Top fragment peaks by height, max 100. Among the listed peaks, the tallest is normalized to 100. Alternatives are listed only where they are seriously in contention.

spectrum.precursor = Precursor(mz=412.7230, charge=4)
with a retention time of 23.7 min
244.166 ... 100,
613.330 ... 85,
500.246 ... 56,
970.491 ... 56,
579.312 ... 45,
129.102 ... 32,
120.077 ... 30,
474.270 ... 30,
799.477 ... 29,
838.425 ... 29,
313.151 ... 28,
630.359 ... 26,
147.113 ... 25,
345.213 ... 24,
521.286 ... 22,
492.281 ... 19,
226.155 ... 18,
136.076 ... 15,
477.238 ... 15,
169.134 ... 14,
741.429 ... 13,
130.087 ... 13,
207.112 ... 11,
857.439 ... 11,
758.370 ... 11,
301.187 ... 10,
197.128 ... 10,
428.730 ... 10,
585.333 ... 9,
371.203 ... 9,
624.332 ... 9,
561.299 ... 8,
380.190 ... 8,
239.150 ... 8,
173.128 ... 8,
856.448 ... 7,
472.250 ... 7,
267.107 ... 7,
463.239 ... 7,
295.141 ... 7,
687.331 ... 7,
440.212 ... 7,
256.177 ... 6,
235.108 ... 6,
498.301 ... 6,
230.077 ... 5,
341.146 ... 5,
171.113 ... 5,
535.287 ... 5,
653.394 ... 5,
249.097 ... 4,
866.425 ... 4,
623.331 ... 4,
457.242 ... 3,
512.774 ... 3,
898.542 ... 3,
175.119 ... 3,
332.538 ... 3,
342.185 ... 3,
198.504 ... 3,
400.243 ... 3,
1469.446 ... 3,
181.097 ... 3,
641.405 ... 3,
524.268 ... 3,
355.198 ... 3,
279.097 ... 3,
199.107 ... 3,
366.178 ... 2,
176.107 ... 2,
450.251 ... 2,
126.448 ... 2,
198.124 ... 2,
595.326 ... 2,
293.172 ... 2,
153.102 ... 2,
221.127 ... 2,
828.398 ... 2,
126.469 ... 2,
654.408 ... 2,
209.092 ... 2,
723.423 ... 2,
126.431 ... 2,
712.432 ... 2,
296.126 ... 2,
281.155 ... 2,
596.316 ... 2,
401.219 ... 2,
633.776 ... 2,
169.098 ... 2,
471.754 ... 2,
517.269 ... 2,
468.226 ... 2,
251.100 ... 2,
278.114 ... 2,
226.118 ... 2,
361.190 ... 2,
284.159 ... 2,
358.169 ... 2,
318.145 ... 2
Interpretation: VRDEIKDNVSFTPK - 99%
PTMs: none; Chemical formula: C72H118N20O24; Calculated mass: 1646.8628 Da; Precursor mass error: +0.1 ppm; Bond coverage: 12 of 13; From protein: uS12 prolyl 3,4-dihydroxylase (SMACR_00456, A0A8S8ZSL8); Neutral mass: 1646.863 Da
Identified fragments: y1 (147.113) | y2 (244.166) | y3 (345.213) | y4 (492.281) | y5 (579.312) | b2 (256.177) | b3 (371.203) | b4 (500.246) | b5 (613.330) | b6 (741.429) | b7 (856.448) | b7++ (428.730) | b8 (970.491) | b9++ (535.287) | y1-H2O (129.102) | y1-NH3 (130.087) | y2-H2O (226.155) | y4-H2O (474.270) | y5-H2O (561.299) | y5-H2O++ (281.155) | b2-NH3 (239.150) | b2-NH3++ (120.077) | b8-NH3++ (477.238) | a4 (472.250) | a5 (585.333) | internal TP-CO (171.113) | internal TP-H2O (181.097) | internal TP (199.107) | internal SF-CO (207.112) | internal DN (230.077) | internal SF (235.108) | internal KDN (358.169) | internal KDNV (457.242)
Probable second peptide in the scan: IEHVAYDYVK [z=3] - b3 (380.190) | y4 (524.268) | y5 (687.331) | y6 (758.370) | y7 (857.439)

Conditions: The material is from Sordaria macrospora. Sample details: strain: R19027 (wild type); genotype: wild type; genome: PRJNA391581; material: mycelium; time: 7 days; medium: BMM liquid medium; method: trypsin digestion, pH 8. Digestion was done with trypsin.